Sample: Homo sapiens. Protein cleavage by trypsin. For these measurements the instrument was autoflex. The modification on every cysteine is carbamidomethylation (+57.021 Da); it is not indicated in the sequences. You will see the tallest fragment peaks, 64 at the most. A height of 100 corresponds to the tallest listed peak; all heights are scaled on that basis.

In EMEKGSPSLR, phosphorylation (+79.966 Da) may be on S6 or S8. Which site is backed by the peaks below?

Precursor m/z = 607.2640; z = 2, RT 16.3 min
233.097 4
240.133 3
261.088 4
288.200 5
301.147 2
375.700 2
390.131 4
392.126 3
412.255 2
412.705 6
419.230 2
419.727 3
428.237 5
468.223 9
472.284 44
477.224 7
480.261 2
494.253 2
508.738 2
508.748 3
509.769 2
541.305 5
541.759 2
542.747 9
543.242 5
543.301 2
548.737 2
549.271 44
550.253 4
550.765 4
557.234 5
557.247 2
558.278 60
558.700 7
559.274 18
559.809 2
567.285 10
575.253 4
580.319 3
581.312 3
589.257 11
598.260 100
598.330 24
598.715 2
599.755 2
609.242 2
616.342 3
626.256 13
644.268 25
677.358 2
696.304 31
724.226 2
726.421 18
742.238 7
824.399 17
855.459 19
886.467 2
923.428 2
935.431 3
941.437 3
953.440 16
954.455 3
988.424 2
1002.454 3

Result: site S6, EMEKGS(ph)PSLR. The modification must be on S6, not on S8, to fit y4 at 472.284 and b6 at 742.238.

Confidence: 0.99
Fragment matches: 233.097 a2, 261.088 b2, 288.200 y2, 390.131 b3, 412.705 y7 2+, 428.237 y8-H3PO4 2+, 468.223 y8-H2O 2+, 472.284 y4, 477.224 y8 2+, 541.305 y5-H3PO4, 542.747 y9 2+, 557.234 b5-H2O, 558.278 precursor-H3PO4 2+, 575.253 b5, 598.260 precursor-H2O 2+, 598.330 y6-H3PO4, 644.268 b6-H3PO4, 696.304 y6, 724.226 b6-H2O, 726.421 y7-H3PO4, 742.238 b6, 824.399 y7, 855.459 y8-H3PO4, 935.431 y8-H2O, 941.437 b9-H3PO4, 953.440 y8